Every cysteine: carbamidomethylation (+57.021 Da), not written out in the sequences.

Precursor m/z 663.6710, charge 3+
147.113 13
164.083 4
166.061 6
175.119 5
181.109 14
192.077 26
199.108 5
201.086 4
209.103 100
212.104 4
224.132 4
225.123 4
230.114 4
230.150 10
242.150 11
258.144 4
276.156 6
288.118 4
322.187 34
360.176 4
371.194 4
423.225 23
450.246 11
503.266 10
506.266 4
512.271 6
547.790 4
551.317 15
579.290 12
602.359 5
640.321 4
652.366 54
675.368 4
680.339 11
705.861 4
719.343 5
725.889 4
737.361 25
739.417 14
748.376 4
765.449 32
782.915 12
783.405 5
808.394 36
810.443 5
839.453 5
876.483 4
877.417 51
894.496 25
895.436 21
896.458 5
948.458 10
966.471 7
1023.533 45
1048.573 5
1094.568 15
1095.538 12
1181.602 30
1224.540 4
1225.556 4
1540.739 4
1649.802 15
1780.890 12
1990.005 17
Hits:
#1 AHLQETGASAEEITKFEK (very strong, 99%)
PTMs: none
Monoisotopic mass: 1987.9851 Da
Intensity explained: 81%
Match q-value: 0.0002
What each peak is:
147.113,y1
181.109,a2
201.086,int AE
209.103,b2
212.104,int TGA-H2O
230.114,int TGA
230.150,int TK
242.150,int LQ
258.144,y2-H2O
276.156,y2
288.118,int ETG
322.187,b3
360.176,b7-H2O^2
371.194,int LQE
423.225,y3
450.246,b4
503.266,y8-H2O^2
512.271,y8^2
547.790,y9^2
551.317,y4
579.290,b5
652.366,y5
680.339,b6
705.861,y13^2
719.343,b7-H2O
737.361,b7
765.449,y6
808.394,b8
876.483,y7-H2O
877.417,b9-H2O
894.496,y7
895.436,b9
948.458,b10-H2O
966.471,b10
1023.533,y8
1094.568,y9
1181.602,y10
1224.540,b12
1649.802,y15-H2O
1780.890,y16

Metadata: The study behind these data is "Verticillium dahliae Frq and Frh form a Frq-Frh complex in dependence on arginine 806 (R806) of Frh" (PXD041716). The sample material stems from Verticillium dahliae JR2. Experimental condition: strain: JR2; material: mycelium; medium: simulated xylem medium; time: 2 days; extract: GFP pull-down eluate. The peptides come from proteins digested with trypsin. What were the spectra measured on? Q Exactive HF. Fragment m/z values are singly charged equivalents where a charge could be assigned, and as recorded otherwise.